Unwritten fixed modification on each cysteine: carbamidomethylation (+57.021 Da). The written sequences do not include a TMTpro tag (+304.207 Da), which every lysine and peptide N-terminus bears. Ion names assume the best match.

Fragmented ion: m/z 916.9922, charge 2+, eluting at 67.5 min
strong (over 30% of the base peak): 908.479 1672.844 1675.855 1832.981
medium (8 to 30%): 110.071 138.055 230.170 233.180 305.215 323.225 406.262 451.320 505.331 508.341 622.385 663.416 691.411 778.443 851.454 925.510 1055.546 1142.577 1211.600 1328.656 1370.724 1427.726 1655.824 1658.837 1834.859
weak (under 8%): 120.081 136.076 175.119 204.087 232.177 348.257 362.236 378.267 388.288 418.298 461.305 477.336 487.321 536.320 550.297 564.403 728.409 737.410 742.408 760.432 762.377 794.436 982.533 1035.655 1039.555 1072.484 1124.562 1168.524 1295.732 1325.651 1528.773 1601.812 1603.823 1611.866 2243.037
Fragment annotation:
| m/z | ion |
|---|---|
| 1832.981 | precursor |
| 908.479 | y7 |
| 406.262 | b1 |
| 505.331 | b2 |
| 1142.577 | y9 |
| 1328.656 | y10 |
| 622.385 | y3 |
| 451.320 | y1 |
| 1055.546 | y8 |
| 305.215 | cleaved tag |
| 691.411 | b3 |
| 778.443 | b4 |
| 1211.600 | b9 |
| 508.341 | y2 |
| 851.454 | y6 |
| 1427.726 | y11 |
| 663.416 | a3 |
| 925.510 | b5 |
| 982.533 | b6 |
| 477.336 | a2 |
| 794.436 | y5 |
| 760.432 | b4-H2O |
| 120.081 | imm. F |
| 1325.651 | b10 |
| 378.267 | a1 |
| 1039.555 | b7 |
| 487.321 | b2-H2O |
| 737.410 | y4 |
| 1124.562 | y9-H2O |
Top candidate: TVWSFGGGDNGK
Estimated probability: 99%
Lower-ranked matches: none
Elemental formula: C70[13C]14H127N17[15N]4O24 | Bonds covered: 11 of 11 | Species: Rattus norvegicus | Residues the ladder does not order: none

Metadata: Derived from Rattus norvegicus. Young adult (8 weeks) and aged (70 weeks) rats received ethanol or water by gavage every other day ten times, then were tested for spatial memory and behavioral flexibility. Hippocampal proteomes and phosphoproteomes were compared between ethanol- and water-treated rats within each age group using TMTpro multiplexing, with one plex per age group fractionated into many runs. Conditions of this sample: material: hippocampus; time: aged (70 weeks old at start); tmt mix: ethanol gavage and water gavage rats; fraction: 12. The peptides result from digestion with trypsin. The instrument in this experiment was Q Exactive HF.